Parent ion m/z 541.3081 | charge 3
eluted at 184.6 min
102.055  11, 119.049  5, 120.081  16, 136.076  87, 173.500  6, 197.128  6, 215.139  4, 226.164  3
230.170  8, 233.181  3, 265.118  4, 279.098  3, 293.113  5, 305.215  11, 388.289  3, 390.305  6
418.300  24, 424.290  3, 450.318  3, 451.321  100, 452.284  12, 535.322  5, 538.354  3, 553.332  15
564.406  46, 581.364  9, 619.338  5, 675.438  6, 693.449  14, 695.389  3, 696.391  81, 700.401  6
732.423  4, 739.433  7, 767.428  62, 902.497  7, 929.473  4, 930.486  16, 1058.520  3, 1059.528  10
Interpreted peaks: 451.321 = y1 +K[TMTpro] | 226.164 = y1++ | 564.406 = y2 +I | 693.449 = y3 +E | 452.284 = b1 +[TMTpro]-F | 553.332 = b2 +T | 700.401 = b3 +F | 929.473 = b5 +ND | 1058.520 = b6 +E | 675.438 = y3-H2O | 535.322 = b2-H2O | 424.290 = a1 | 102.055 = E immonium | 120.081 = F immonium | 305.215 = whole tag
Interpretation: [TMTpro]-FTFNDEIK[TMTpro]
Match confidence: 99%
Competing matches: none in contention
PTMs: a TMTpro tag on the N-terminus and a TMTpro tag on K8
Monoisotopic mass: 1620.9009 Da
Precursor mass error: +1.0 ppm
Matched intensity: 40%
Bond coverage: 6 of 7
Source protein: Mixed lineage kinase domain-like protein (Mlkl, Q9D2Y4)
Organism: Mus musculus
Probably mixed in: [TMTpro]-LYDAYELK[TMTpro], charge 3, m/z 541.65; its peaks: 581.364 = b2 | 696.391 = b3 | 767.428 = b4 | 930.486 = b5 | 1059.528 = b6

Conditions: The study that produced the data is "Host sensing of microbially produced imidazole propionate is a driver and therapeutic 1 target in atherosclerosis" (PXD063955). Sample species: Mus musculus. Digestion was done with trypsin. Spectra from Orbitrap Fusion, fragmentation method HCD.